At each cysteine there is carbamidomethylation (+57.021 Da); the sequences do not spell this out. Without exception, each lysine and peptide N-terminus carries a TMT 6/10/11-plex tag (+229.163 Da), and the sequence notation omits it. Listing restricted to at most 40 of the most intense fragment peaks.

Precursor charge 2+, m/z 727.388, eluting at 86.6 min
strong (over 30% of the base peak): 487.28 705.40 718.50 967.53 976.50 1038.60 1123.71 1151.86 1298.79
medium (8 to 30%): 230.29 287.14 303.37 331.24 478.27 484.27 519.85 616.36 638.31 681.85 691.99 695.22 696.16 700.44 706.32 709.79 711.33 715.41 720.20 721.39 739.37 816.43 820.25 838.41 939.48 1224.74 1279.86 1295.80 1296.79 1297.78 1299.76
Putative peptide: TFCTVEALQR (99%)
Formula: C60[13C]4H105N16[15N]O19S; Calculated mass: 1452.7598 Da; Bonds covered: 7 of 9; From protein: COPII coat assembly protein SEC16 (PAPYR_448, A0ABQ8UVQ8); Organism: Paratrimastix pyriformis; Observed mass: 1452.761 Da
Peak assignments: 303.37: a(1) or y(2) | 331.24: b(1) | 478.27: b(2) | 487.28: y(4) | 616.36: y(5) | 638.31: b(3) | 711.33: a(4) | 715.41: y(6) | 718.50: p-18^2 | 721.39: b(4)-18 | 739.37: b(4) | 816.43: y(7) | 838.41: b(5) | 939.48: a(6) | 967.53: b(6) | 976.50: y(8) | 1038.60: b(7) | 1123.71: y(9)

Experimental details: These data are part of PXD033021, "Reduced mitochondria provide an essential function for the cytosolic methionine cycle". The origin of the sample is Paratrimastix pyriformis. Sample details: material: cells; tmt channels: differential centrifugation subcellular fractions (LOPIT). The protease here was trypsin. Note that the data were acquired on Orbitrap Fusion with CID fragmentation. Fragment m/z values are accurate only to about 0.5.